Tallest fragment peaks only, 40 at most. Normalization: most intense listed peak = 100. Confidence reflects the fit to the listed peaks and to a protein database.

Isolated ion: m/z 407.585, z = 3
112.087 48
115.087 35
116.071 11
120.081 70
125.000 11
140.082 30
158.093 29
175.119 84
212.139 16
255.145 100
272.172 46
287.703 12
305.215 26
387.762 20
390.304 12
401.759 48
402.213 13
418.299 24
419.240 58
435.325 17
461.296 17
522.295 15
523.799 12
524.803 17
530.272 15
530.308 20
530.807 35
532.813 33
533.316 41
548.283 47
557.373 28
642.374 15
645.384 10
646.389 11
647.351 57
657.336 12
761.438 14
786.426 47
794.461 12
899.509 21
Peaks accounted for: 175.12 y1 +R; 272.17 y2 +P; 419.24 y3 +F; 548.28 y4 +E; 647.35 y5 +V; 418.30 b1 +[TMTpro]-L; 287.70 b2++ +R; 401.76 b4++ +VE; 158.09 y1-NH3; 255.15 y2-NH3; 402.21 y3-NH3; 530.27 y4-H2O; 786.43 y6-NH3; 557.37 b2-NH3; 390.30 a1; 112.09 imm. R-NH3; 120.08 imm. F; 305.22 tag ion
Ranking:
  [TMTpro]-LRVEFPR (prob. 0.99)
Formula: C50[13C]7H94N14[15N]2O13; Theoretical neutral mass: 1219.7362 Da; Share of listed intensity explained: 64%; Bond coverage: 6 of 6; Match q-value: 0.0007

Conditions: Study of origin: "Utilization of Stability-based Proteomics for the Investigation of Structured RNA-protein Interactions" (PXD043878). Taxon: Homo sapiens. Conditions of this sample: strain: LNCaP; material: nuclear lysate. The peptides result from digestion with trypsin. How were the spectra acquired? On Orbitrap Exploris 480, using HCD.